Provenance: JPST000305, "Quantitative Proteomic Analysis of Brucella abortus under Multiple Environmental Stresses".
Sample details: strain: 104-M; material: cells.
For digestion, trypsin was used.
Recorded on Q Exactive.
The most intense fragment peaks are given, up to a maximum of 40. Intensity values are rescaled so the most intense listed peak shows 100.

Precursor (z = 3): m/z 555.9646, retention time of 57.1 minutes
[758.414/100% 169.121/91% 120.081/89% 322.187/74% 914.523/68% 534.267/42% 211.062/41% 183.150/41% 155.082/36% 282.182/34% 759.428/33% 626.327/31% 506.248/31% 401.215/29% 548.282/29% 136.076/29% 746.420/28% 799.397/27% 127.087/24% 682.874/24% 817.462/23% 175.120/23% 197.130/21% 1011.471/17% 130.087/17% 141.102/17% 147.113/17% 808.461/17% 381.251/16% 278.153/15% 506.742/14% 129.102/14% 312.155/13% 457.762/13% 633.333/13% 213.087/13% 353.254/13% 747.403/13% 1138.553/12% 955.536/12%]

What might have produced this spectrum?
FGPLLENHPIFPER
P(correct): 99%
Alternatives: none found

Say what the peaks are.
120.081 = immonium F, 175.120 = y1, 322.187 = y5-H2O++, 381.251 = int(GPLL), 401.215 = y3, 548.282 = y4, 626.327 = y10++, 633.333 = b11++, 682.874 = y11++, 758.414 = y6, 1138.553 = y9